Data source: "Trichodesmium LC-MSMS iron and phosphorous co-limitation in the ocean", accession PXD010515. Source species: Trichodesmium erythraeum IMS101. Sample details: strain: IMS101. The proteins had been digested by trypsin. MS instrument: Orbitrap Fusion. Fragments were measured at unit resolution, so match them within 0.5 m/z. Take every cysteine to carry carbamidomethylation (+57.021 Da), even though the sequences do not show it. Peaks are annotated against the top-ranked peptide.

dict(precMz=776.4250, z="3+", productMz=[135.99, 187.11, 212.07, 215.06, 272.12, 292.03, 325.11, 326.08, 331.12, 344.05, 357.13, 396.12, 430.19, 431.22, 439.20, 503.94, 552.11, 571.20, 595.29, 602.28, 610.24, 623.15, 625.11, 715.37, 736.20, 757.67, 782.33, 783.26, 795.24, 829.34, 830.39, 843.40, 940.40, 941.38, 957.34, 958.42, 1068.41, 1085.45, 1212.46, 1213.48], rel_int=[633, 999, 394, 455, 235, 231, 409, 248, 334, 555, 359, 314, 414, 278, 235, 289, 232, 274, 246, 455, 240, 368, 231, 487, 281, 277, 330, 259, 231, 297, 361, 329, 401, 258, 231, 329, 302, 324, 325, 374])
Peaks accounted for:
187.11	a2
135.99	imm. Y
344.05	b3
715.37	y7
602.28	y6
215.06	b2
430.19	y4
940.40	b17-H2O²⁺ or y9-NH3
830.39	y15²⁺
331.12	y3
782.33	b7
1085.45	y10
829.34	y8
571.20	b5
439.20	b4-H2O
957.34	y9
625.11	y11²⁺
First choice: TIELNPNLALYQQNLGDVLAK [0.99]
Chemical formula: C104H171N27O33
Calculated mass: 2326.2533 Da
Precursor error: -0.0 ppm
Intensity explained: 51%
Backbone bonds with an ion: 13 of 20
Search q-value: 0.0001
Species: Trichodesmium erythraeum
Observed mass: 2326.253 Da
Order not fixed by the main ion series: T1-I2, L4-N5, L8-L10, G16-D17, L19-K21